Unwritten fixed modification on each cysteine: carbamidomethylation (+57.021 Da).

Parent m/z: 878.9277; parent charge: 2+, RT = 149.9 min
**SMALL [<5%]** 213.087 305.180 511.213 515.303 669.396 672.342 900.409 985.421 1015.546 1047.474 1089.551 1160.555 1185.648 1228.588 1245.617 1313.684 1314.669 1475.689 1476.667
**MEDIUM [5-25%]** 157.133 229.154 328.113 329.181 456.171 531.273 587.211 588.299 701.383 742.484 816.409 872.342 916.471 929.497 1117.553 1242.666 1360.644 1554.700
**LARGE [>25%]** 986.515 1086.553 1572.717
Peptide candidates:
  AIPDDQMGLDIGPESAK (confidence 99%)
Calculated mass: 1755.8349 Da
Error: +3.4 ppm
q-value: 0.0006
Protein match: Phosphoglycerate kinase (pgk, A0A0V8RR38)
Residues: 288-304
Peptide ends: one end was not made by the enzyme
Peak annotations: 305.180 is y(3); 531.273 is y(5); 588.299 is y(6); 701.383 is y(7); 816.409 is y(8); 929.497 is y(9); 986.515 is y(10); 1117.553 is y(11); 1245.617 is y(12); 1360.644 is y(13); 1475.689 is y(14); 1572.717 is y(15); 1228.588 is y(12)-NH3; 1554.700 is y(15)-H2O; 157.133 is a(2); 213.087 is internal PD; 328.113 is internal PDD; 456.171 is internal PDDQ; 587.211 is internal PDDQM

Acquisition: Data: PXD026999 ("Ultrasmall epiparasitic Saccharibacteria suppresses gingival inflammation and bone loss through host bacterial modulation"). Material from Schaalia odontolytica was analysed. Digestion protease: trypsin. The mass spectrometer used for acquisition was Orbitrap Fusion.